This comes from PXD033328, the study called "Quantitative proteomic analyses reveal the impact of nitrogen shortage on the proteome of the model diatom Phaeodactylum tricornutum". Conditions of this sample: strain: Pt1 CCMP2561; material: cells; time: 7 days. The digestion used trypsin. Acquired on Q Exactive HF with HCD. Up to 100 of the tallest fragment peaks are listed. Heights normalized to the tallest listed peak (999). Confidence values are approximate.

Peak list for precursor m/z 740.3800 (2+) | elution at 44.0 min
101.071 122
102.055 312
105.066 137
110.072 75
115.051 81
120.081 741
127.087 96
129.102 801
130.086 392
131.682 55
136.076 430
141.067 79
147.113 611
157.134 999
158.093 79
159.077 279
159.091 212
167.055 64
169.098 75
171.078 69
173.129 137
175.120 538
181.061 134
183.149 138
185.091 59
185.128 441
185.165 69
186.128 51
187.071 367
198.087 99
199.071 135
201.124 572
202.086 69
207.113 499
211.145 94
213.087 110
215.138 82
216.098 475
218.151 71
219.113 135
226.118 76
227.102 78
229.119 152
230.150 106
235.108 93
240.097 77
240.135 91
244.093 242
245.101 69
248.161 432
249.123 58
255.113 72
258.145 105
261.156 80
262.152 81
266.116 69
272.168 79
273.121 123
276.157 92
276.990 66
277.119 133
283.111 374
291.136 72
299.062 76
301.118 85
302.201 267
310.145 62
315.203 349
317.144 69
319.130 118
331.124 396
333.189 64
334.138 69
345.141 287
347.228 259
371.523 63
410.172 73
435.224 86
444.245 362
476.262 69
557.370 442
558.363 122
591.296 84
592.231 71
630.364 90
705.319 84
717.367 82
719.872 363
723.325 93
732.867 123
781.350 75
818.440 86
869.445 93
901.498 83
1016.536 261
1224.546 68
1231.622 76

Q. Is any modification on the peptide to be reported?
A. Yes, modified as follows: oxidation on M8.

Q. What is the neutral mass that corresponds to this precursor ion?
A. 1478.745 Da, the result of (m/z minus 1.00728) times 2.

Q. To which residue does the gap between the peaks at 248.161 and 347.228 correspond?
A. The spacing comes out at 99.067. That corresponds to valine (V), residue mass 99.068.

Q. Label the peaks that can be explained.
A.
  147.113 y(1)
  248.161 y(2)
  347.228 y(3)
  557.370 y(5)
  818.440 y(7)
  185.128 b(2)
  129.102 y(1)-18
  130.086 y(1)-17
  230.150 y(2)-18
  1016.536 y(9)-64
  157.134 a(2)
  331.124 int. SQD
  101.071 Imm-Q
  120.081 Imm-F

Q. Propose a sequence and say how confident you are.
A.
#1 ALSQDFNM(ox)PIVTK	99%